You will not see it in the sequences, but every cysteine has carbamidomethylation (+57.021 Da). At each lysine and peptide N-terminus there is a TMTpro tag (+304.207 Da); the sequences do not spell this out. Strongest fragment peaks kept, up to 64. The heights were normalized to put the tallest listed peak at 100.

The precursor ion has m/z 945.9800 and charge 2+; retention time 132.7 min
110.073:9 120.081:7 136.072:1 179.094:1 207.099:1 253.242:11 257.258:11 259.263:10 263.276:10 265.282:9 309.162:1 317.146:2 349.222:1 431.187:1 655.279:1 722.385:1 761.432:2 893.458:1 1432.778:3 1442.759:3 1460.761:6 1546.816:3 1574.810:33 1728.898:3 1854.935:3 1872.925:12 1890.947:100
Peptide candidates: {"EDVLSFIQSHNPGGS": "highly likely"}
Chemical formula: C76[13C]7H128N20[15N]2O28 | Calculated mass: 1889.9444 Da | Mass error: +0.6 ppm | Matched intensity: 71% | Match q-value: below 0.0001 | Protein match: Cap-specific mRNA (nucleoside-2'-O-)-methyltransferase 1 (Cmtr1, G3HKE3) | Position in protein: 819-833 | Taxon: Cricetulus griseus | Neutral mass: 1889.945 Da | Order not shown by the fragments: E1-L4, S5-Q8, S9-H10, P12-G13
Matched peaks: y4 317.146, y5 431.187, y7 655.279, b4 761.432, b10 1460.761, b11 1574.810, b13 1728.898, b14++ 893.458, b10-H2O 1442.759, b10-NH3++ 722.385, a10 1432.778, a11 1546.816, precursor 1890.947, imm H 110.073, imm F 120.081

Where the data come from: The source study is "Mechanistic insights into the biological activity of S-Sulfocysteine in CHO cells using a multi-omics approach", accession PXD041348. Sample origin: Cricetulus griseus. Proteins were subjected to digestion with trypsin. Which instrument? timsTOF Pro.